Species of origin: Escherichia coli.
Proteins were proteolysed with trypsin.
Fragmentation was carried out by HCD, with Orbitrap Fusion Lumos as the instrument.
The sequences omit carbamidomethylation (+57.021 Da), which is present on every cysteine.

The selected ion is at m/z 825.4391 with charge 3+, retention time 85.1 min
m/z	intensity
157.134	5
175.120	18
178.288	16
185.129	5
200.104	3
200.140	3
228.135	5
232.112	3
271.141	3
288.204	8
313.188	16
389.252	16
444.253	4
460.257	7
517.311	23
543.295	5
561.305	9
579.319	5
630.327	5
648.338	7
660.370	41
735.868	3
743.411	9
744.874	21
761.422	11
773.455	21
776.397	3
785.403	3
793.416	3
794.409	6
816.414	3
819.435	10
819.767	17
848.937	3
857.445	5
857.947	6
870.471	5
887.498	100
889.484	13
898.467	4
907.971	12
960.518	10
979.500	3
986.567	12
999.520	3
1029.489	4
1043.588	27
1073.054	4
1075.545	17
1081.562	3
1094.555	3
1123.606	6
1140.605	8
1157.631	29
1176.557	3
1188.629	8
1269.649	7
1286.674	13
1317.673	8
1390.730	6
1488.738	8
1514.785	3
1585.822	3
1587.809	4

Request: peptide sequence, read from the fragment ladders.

Precursor neutral mass is 2473.295 Da (m/z 825.4391, charge state 3+).

The y ions, taken from the C-terminus, build up from water plus a proton (19.018):
y1 175.120: +156.102 = R
y2 288.204: +113.084 = L/I
y3 389.252: +101.048 = T
y4 517.311: +128.059 = Q
y5 660.370: +143.059 = E(+14.02)
y6 773.455: +113.085 = L/I
y7 887.498: +114.043 = N
y8 986.567: +99.069 = V
y9 1043.588: +57.021 = G
y10 1157.631: +114.043 = N
y11 1286.674: +129.043 = E
y13 1514.785: +228.111 = a mass that would fit D + L/I, or E + V, or M + P
y14 1585.822: +71.037 = A
Last y -> MH+ (whole peptide): 888.48 = a gap, not read here

For the b series, read from the N-terminus and start from a proton (1.007):
b2 185.129: +184.122 = a mass that would fit A + L/I
b3 313.188: +128.059 = Q
b4 460.257: +147.069 = F
b5 561.305: +101.048 = T
b6 648.338: +87.033 = S
b7 761.422: +113.084 = L/I
b8 889.484: +128.062 = Q
b9 960.518: +71.034 = A
b10 1075.545: +115.027 = D
b11 1188.629: +113.084 = L/I
b12 1317.673: +129.044 = E
b14 1488.738: +171.065 = a mass that would fit G + N
b15 1587.809: +99.071 = V

These steps get as far as {184.122}QFTSLQADLENGVNLE[+14.0157]QTLR, leaving the gaps open. Mass does not tell L from I, so L stands for either.

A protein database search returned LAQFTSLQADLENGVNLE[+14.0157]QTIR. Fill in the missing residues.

LA accounts for the 184.122 gap (calc. 184.121).
Peptide mass: 2473.281 Da (calculated).

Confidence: very likely
Interpreted peaks:
157.134	a2
175.120	y1
185.129	b2
200.104	internal-AQ
200.140	internal-NL-CO
228.135	internal-NL
271.141	internal-NGV
288.204	y2
313.188	b3
389.252	y3
444.253	y7^2
460.257	b4
517.311	y4
543.295	b5-H2O
561.305	b5
579.319	y10^2
630.327	b6-H2O
648.338	b6
660.370	y5
743.411	b7-H2O
761.422	b7
773.455	y6
793.416	y14^2
819.435	precursor-H2O^3
819.767	precursor-NH3^3
848.937	y15-NH3^2
857.445	y15^2
857.947	y15^2 M+1
870.471	y7-NH3
887.498	y7
889.484	b8
960.518	b9
986.567	y8
999.520	y18-NH3^2
1043.588	y9
1073.054	y19-NH3^2
1075.545	b10
1081.562	y19^2
1140.605	y10-NH3
1157.631	y10
1188.629	b11
1269.649	y11-NH3
1286.674	y11
1317.673	b12
1488.738	b14
1514.785	y13
1585.822	y14
1587.809	b15